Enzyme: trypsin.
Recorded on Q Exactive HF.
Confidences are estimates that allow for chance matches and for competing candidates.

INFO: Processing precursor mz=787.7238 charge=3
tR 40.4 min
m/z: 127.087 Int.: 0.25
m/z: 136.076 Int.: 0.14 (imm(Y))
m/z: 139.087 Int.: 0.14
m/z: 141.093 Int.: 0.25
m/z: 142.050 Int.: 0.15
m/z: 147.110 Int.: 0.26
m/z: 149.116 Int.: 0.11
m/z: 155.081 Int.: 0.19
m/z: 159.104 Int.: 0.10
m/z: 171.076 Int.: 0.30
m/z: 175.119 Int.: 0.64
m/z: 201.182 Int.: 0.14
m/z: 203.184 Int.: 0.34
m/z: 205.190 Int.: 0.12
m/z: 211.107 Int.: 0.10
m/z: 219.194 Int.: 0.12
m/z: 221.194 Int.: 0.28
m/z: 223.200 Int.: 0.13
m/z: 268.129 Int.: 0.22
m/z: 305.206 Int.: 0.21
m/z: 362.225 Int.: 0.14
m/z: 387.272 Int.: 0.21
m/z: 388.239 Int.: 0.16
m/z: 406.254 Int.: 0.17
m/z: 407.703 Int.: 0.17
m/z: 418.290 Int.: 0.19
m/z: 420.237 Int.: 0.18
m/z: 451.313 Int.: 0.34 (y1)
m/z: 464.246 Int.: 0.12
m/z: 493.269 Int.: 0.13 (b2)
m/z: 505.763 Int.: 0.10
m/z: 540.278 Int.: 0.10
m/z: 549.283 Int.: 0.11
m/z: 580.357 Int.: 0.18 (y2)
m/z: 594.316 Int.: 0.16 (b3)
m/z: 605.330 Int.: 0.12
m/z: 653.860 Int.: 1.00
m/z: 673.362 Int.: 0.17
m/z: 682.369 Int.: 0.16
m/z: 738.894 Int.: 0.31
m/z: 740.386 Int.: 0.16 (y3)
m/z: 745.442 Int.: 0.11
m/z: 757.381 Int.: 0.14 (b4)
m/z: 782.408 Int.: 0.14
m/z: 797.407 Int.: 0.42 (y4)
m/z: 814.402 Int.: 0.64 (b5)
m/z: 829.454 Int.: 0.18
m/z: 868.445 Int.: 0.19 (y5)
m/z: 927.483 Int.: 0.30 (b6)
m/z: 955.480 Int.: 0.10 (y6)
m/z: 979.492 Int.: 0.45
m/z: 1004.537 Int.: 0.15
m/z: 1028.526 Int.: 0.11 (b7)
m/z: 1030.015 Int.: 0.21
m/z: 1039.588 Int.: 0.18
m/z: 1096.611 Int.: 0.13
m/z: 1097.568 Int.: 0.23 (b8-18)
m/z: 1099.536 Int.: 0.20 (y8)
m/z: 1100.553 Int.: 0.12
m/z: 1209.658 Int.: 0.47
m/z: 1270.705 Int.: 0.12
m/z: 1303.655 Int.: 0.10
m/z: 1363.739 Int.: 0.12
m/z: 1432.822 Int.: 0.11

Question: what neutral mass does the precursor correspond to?
2360.150 Da, found by subtracting 1.00728 from the m/z and multiplying the difference by 3.

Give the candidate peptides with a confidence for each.
(itraq8)-GMTYGITSFGSSAGC(cam)EK(itraq8) (prob. 0.99)

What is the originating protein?
Chymotrypsin BI (Q00871), residues 231 to 247 (not unique: other genes encoding it, 1).

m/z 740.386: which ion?
The peak at m/z 740.386 belongs to y3, i.e. the last 3 residues (CEK), charge 1+.

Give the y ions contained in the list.
y1, y2, y3, y4, y5, y6 and y8.

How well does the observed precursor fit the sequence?
Calculated m/z: 787.7273; error: -4.5 ppm.